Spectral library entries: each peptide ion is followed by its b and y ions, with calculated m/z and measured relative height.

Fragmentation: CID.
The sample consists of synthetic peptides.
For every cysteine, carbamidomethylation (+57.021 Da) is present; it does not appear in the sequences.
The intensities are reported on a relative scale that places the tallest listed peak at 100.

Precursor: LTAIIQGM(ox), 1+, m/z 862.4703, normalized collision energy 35
286.176	6	b3
351.133	43	y3
399.260	29	b4
464.217	59	y4
512.344	30	b5
577.301	21	y5
640.403	65	b6
648.339	21	y6
697.424	100	b7
749.386	4	y7

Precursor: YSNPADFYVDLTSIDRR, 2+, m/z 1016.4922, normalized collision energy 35
331.220	10	y2
488.265	1	y8(2+)
537.799	1	y9(2+)
619.330	1	y10(2+)
646.363	3	y5
648.262	7	b6
692.865	100	y11(2+)
747.411	2	y6
750.378	6	y12(2+)
795.331	8	b7
834.423	17	y14(2+)
860.495	45	y7
891.444	8	y15(2+)
929.436	8	b16(2+)
934.961	10	y16(2+)
958.394	23	b8
975.522	24	y8
1057.463	11	b9
1074.590	2	y9
1172.490	20	b10
1237.654	3	y10
1285.573	2	b11
1384.722	18	y11
1386.621	5	b12
1473.653	3	b13
1499.749	1	y12
1586.737	3	b14
1701.764	10	b15
1857.865	5	b16

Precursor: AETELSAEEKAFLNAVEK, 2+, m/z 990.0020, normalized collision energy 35
375.224	8	y3
431.177	8	b4
446.261	12	y4
510.298	8	y9(2+)
544.261	12	b5
560.304	19	y5
631.293	12	b6
639.340	12	y11(2+)
653.812	12	b12(2+)
673.388	58	y6
702.330	15	b7
710.354	8	b13(2+)
718.375	19	y13(2+)
767.375	8	b14(2+)
774.917	38	y14(2+)
802.894	27	b15(2+)
820.456	54	y7
831.373	23	b8
839.438	46	y15(2+)
852.428	19	b16(2+)
889.962	96	y16(2+)
891.493	100	y8
916.949	50	b17(2+)
954.483	88	y17(2+)
960.416	54	b9
1019.588	35	y9
1088.511	19	b10
1148.631	50	y10
1159.548	42	b11
1277.674	69	y11
1306.616	58	b12
1348.711	69	y12
1419.700	38	b13
1435.743	77	y13
1533.743	19	b14
1548.827	23	y14
1604.780	15	b15
1703.849	27	b16
1832.891	23	b17

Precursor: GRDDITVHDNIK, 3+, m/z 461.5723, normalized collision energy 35
147.113	8	y1
187.624	1	y3(2+)
214.130	2	b2
260.197	2	y2
313.666	81	y5(2+)
329.157	14	b3
363.201	31	y6(2+)
374.240	18	y3
379.196	2	b7(2+)
413.725	16	y7(2+)
444.184	80	b4
447.725	16	b8(2+)
470.267	35	y8(2+)
489.267	41	y4
505.239	21	b9(2+)
527.780	6	y9(2+)
557.268	26	b5
562.260	47	b10(2+)
585.293	7	y10(2+)
618.802	50	b11(2+)
626.326	100	y5
658.315	44	b6
725.394	28	y6
757.384	43	b7
826.442	7	y7

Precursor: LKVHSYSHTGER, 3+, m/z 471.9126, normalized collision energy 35
175.119	8	y1
242.186	17	b2
300.148	5	y5(2+)
341.255	10	b3
343.664	5	y6(2+)
361.183	9	y3
364.708	1	b6(2+)
408.224	2	b7(2+)
425.196	5	y7(2+)
462.231	25	y4
478.314	2	b4
527.277	6	b9(2+)
537.242	46	y9(2+)
555.788	1	b10(2+)
565.346	2	b5
586.776	100	y10(2+)
599.290	5	y5
620.309	16	b11(2+)
650.823	10	y11(2+)
686.322	5	y6
728.409	2	b6
815.441	1	b7
849.385	4	y7
936.417	9	y8

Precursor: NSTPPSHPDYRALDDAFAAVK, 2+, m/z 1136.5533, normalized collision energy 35
388.255	6	y4
497.235	1	b5
535.324	2	y5
548.738	2	b10(2+)
584.267	1	b6
588.822	3	y11(2+)
606.361	37	y6
626.789	2	b11(2+)
662.307	2	b12(2+)
670.354	2	y12(2+)
718.849	4	b13(2+)
721.326	61	b7
727.867	2	y13(2+)
776.394	3	y14(2+)
818.379	4	b8
833.876	6	b15(2+)
836.415	5	y8
844.923	3	y15(2+)
869.395	10	b16(2+)
888.439	2	y16(2+)
933.406	39	b9
936.966	3	y17(2+)
942.929	12	b17(2+)
949.499	4	y9
978.448	39	b18(2+)
985.492	100	y18(2+)
1013.966	95	b19(2+)
1020.536	6	y10
1036.016	14	y19(2+)
1063.500	95	b20(2+)
1079.532	16	y20(2+)
1096.469	12	b10
1176.637	4	y11
1252.571	6	b11
1323.608	2	b12
1339.700	65	y12
1436.692	9	b13
1454.727	4	y13
1551.780	81	y14
1666.746	30	b15
1688.839	5	y15
1737.783	3	b16
1775.871	2	y16
1872.924	3	y17
1884.851	4	b17
1955.888	3	b18
1969.977	2	y18

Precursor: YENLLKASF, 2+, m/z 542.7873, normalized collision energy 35
166.086	27	y1
226.629	1	y4(2+)
253.118	17	y2
293.113	55	b2
324.155	8	y3
339.713	2	y6(2+)
381.213	1	b6(2+)
396.734	2	y7(2+)
407.156	27	b3
416.732	2	b7(2+)
452.250	75	y4
460.248	39	b8(2+)
461.256	21	y8(2+)
520.240	40	b4
565.334	80	y5
633.324	33	b5
678.419	29	y6
761.419	9	b6
792.461	100	y7
832.456	24	b7
919.488	38	b8
921.504	44	y8

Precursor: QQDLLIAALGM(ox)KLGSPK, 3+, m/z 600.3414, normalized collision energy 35
244.166	5	y2
331.198	2	y3
388.219	5	y4
388.720	5	y7(2+)
417.231	6	y8(2+)
473.773	8	y9(2+)
485.235	2	b4
501.303	6	y5
509.292	13	y10(2+)
544.810	45	y11(2+)
629.398	2	y6
649.860	2	b12(2+)
657.894	100	y13(2+)
706.403	1	b13(2+)
714.436	14	y14(2+)
734.913	2	b14(2+)
771.950	28	y15(2+)
776.433	2	y7
778.429	4	b15(2+)
782.441	2	b7
826.956	4	b16(2+)
833.455	13	y8
835.979	11	y16(2+)
946.539	2	y9
1017.576	1	y10

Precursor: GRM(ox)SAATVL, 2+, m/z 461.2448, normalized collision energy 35
231.170	6	y2
332.218	2	y3
346.163	2	b7(2+)
395.697	100	b8(2+)
403.255	2	y4
519.234	2	b5
590.271	7	b6
691.319	15	b7
790.388	11	b8

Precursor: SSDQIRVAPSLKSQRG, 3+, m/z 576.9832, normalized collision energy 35
175.071	2	b2
232.140	1	y2
288.167	7	y5(2+)
290.098	1	b3
344.175	3	b6(2+)
344.709	6	y6(2+)
360.199	8	y3
388.225	3	y7(2+)
393.709	8	b7(2+)
418.157	3	b4
429.227	10	b8(2+)
436.751	46	y8(2+)
447.231	100	y4
472.270	11	y9(2+)
477.754	2	b9(2+)
521.270	11	b10(2+)
521.804	6	y10(2+)
531.241	3	b5
599.854	16	y11(2+)
641.859	2	b12(2+)
656.396	15	y12(2+)
685.375	6	b13(2+)
687.342	11	b6
688.410	18	y6
720.426	15	y13(2+)
749.405	2	b14(2+)
775.442	14	y7
777.939	47	y14(2+)
786.410	13	b7
821.455	10	y15(2+)
827.455	1	b15(2+)
857.448	52	b8
872.495	41	y8
943.532	3	y9
1041.532	12	b10
1042.600	7	y10
1154.616	21	b11

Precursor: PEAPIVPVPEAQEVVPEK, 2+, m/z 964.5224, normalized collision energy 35
298.140	5	b3
373.208	10	y3
472.277	2	y4
508.277	6	b5
571.345	1	y5
607.345	30	b6
661.354	2	y12(2+)
704.398	2	b7
710.888	2	y13(2+)
803.466	8	b8
815.956	16	y15(2+)
828.446	1	y7
851.475	10	y16(2+)
899.483	3	y8
900.519	6	b9
1125.579	18	y10
1224.647	2	y11
1321.700	100	y12
1420.768	8	y13
1456.768	4	b14
1555.837	16	b15
1630.905	6	y15

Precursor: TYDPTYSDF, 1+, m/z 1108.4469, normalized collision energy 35
380.145	3	b3
477.198	3	b4
531.209	4	y4
578.246	6	b5
632.256	1	y5
729.309	100	y6
741.309	73	b6
828.341	36	b7
844.336	47	y7
943.368	37	b8

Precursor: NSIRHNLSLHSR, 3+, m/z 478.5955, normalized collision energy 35
175.119	5	y1
200.109	8	y3(2+)
202.082	5	b2
256.651	5	y4(2+)
262.151	7	y2
300.167	5	y5(2+)
304.667	7	b5(2+)
315.166	5	b3
356.709	8	y6(2+)
361.688	54	b6(2+)
399.210	33	y3
413.730	11	y7(2+)
418.230	77	b7(2+)
461.746	46	b8(2+)
471.267	8	b4
512.294	28	y4
518.288	8	b9(2+)
560.310	30	y9(2+)
586.818	7	b10(2+)
599.326	100	y5
608.326	85	b5
616.852	62	y10(2+)
630.334	7	b11(2+)
660.368	26	y11(2+)
712.410	15	y6
722.369	5	b6
826.453	3	y7
1035.569	2	b9